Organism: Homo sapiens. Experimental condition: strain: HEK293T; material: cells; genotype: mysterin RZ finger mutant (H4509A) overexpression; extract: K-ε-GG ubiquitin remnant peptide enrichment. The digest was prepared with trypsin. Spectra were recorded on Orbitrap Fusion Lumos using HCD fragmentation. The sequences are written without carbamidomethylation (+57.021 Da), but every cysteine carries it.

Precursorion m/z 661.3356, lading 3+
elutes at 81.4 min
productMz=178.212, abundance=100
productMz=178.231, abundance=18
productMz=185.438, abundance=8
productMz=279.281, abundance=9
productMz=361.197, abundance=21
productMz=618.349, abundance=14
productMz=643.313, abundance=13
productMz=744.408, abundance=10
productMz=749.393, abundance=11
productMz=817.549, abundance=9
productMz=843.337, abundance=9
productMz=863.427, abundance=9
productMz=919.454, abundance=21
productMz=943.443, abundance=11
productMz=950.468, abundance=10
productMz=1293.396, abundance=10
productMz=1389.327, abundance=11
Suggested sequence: VK[GG]FTAEELSNMASELAK
How sure: probable, 90%
Elemental formula: C85H140N22O30S | Error: +1.2 ppm | Matched intensity: 22% | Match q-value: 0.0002 | Protein: Ras GTPase-activating-like protein IQGAP3 (IQGAP3, Q86VI3) | Measured neutral mass: 1980.985 Da | Order not shown by the fragments: V1-E7, A12-K17
Explained peaks:
618.35,y6
749.39,y7
863.43,y8
950.47,y9
919.45,b7